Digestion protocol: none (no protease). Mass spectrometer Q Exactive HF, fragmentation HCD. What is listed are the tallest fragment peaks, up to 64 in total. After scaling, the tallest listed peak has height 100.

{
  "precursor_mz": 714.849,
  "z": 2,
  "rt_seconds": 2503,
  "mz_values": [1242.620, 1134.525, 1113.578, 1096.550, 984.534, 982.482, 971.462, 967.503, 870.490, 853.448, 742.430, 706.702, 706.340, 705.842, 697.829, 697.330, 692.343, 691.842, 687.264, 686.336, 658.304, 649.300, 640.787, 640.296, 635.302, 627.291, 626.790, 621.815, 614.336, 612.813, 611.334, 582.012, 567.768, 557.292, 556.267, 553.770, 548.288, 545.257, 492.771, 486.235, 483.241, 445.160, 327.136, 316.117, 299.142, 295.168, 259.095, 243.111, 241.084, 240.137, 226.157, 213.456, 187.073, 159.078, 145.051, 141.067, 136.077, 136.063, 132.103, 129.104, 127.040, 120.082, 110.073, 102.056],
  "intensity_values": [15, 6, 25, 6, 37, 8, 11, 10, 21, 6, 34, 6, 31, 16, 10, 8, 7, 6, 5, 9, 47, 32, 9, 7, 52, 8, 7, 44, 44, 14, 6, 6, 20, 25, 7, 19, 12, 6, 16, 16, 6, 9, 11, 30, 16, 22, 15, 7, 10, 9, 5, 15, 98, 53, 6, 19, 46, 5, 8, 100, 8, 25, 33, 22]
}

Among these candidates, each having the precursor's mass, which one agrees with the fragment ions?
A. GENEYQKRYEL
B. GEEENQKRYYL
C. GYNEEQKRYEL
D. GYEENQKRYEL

Choose B, GEEENQKRYYL.

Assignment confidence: 0.99
Marked peaks:
102.056 → immonium E
132.103 → y1
136.077 → immonium Y
159.078 → a2
187.073 → b2
241.084 → int. EE-H2O
243.111 → int. NQ
259.095 → int. EE
295.168 → y2
299.142 → int. YY-CO
316.117 → b3
327.136 → int. YY
445.160 → b4
483.241 → int. RYY
486.235 → b8 2+
492.771 → y7 2+
548.288 → y8-H2O 2+
557.292 → y8 2+
567.768 → b9 2+
611.334 → int. KRYY
612.813 → y9-H2O 2+
614.336 → y4
621.815 → y9 2+
640.296 → b10-H2O 2+
640.787 → b10-NH3 2+
649.300 → b10 2+
686.336 → y10 2+
687.264 → b6
705.842 → precursor-H2O 2+
706.340 → precursor-NH3 2+
742.430 → y5
870.490 → y6
967.503 → y7-NH3
971.462 → b8
984.534 → y7
1096.550 → y8-NH3
1113.578 → y8
1134.525 → b9
1242.620 → y9